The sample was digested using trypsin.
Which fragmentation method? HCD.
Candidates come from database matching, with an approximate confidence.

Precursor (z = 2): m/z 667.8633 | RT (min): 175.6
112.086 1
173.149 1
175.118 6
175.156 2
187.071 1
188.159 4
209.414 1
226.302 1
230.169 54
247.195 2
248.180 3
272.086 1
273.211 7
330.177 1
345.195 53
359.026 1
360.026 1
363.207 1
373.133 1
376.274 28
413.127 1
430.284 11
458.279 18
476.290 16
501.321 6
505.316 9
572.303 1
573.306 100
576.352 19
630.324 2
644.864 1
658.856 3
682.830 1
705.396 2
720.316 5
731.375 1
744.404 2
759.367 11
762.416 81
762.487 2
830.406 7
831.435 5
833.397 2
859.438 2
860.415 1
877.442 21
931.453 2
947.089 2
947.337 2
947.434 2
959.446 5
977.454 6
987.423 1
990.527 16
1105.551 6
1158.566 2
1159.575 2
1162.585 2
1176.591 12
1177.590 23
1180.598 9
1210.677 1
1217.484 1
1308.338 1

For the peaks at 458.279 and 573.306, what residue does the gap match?
Spacing 115.027 -> asparagine (N) with deamidation, residue mass 115.027.

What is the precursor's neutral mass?
1333.712 Da, calculated as (m/z − 1.00728) × 2.

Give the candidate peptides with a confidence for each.
[TMT6plex]-DLN[Deamidated]GEAEK[TMT6plex] (prob. 0.99)

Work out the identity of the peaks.
int. GE at 187.071 | intact tag at 230.169 | b1 at 345.195 | int. N[Deamidated]GEA at 373.133 | y1 at 376.274 | a2 at 430.284 | b2 at 458.279 | y2 at 505.316 | b3 at 573.306 | y3 at 576.352 | b4 at 630.324 | p-H2O++ at 658.856 | y4 at 705.396 | a5 at 731.375 | y5-H2O at 744.404 | b5 at 759.367 | y5 at 762.416 | b6 at 830.406 | y6-H2O at 859.438 | y6-NH3 at 860.415 | y6 at 877.442 | a7 at 931.453 | b7 at 959.446 | y7 at 990.527

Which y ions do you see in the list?
y1, y2, y3, y4, y5, y6 and y7.

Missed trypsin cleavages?
Zero missed sites.

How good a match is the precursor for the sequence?
Calculation gives m/z 667.8638, hence an error of -0.8 ppm.

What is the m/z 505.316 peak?
The ion observed at m/z 505.316 is y2. It represents the last 2 residues (EK), charge 1+.